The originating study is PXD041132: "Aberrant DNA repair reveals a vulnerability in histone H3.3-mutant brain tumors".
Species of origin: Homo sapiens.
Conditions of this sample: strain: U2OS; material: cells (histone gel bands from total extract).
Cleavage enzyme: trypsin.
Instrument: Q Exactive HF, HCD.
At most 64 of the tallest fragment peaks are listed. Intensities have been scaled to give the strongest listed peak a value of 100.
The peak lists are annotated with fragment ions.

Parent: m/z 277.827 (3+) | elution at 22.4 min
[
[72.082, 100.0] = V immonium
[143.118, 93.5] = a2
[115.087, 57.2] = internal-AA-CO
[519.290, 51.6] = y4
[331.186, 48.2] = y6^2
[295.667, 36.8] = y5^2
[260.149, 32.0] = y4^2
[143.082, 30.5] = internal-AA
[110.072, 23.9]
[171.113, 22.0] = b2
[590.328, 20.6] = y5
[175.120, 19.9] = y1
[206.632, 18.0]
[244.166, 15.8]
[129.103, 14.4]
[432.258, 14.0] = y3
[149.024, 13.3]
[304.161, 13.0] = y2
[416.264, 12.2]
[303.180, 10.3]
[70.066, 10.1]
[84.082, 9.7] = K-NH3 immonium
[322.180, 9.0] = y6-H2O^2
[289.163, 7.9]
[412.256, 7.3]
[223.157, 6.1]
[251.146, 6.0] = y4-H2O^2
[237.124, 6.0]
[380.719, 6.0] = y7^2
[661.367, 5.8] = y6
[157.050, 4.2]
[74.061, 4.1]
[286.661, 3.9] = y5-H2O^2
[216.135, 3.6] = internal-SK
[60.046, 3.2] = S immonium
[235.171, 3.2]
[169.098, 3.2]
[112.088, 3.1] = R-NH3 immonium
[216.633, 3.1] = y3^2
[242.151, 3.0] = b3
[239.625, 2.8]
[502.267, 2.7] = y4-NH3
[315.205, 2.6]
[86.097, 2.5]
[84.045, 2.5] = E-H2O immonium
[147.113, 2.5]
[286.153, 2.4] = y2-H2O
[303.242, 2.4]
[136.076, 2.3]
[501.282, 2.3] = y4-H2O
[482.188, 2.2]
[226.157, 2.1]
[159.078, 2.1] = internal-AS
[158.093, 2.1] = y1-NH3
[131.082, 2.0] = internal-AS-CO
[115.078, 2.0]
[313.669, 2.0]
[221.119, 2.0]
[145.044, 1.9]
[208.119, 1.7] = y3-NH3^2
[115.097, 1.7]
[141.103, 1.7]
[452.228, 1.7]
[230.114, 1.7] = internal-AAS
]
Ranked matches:
#1 AVAASKER - 99%
PTMs: none; Molecular formula: C34H62N12O12; Calculated monoisotopic mass: 830.4610 Da; Matched intensity: 76%; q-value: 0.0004; Neutral mass: 830.459 Da